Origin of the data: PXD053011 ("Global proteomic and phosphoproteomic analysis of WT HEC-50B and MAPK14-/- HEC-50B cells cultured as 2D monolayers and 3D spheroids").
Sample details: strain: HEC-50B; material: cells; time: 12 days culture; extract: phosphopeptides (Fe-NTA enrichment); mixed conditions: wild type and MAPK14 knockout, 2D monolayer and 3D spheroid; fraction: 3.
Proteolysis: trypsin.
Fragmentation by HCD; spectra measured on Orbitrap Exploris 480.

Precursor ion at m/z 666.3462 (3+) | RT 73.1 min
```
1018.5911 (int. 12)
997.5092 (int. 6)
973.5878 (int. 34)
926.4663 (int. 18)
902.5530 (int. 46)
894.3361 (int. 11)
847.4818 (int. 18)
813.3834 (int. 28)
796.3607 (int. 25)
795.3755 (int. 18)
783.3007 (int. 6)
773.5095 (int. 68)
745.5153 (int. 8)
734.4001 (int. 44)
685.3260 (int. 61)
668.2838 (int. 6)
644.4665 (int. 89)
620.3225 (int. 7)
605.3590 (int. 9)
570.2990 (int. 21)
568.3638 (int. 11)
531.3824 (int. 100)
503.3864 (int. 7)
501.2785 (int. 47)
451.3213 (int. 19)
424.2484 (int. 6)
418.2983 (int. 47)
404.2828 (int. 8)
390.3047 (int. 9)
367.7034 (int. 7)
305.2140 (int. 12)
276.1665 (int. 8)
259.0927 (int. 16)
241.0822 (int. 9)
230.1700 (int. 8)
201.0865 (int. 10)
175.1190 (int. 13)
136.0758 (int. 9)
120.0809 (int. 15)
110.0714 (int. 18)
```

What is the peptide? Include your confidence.
[TMTpro]-LLLEEALQDS[Phospho]PQTR, probability 0.99

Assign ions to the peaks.
y1 at 175.1190; EA internal at 201.0865; EE-H2O internal at 241.0822; EE internal at 259.0927; y2 at 276.1665; whole tag at 305.2140; a1 at 390.3047; b1 at 418.2983; y4 at 501.2785; a2 at 503.3864; b2 at 531.3824; y5-H3PO4 at 570.2990; b3 at 644.4665; y6-H3PO4 at 685.3260; a4 at 745.5153; b4 at 773.5095; y6 at 783.3007; y7-H3PO4 at 813.3834; y7-NH3 at 894.3361; b5 at 902.5530; y8-H3PO4 at 926.4663; b6 at 973.5878; y9-H3PO4 at 997.5092

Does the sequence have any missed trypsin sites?
Count: 0.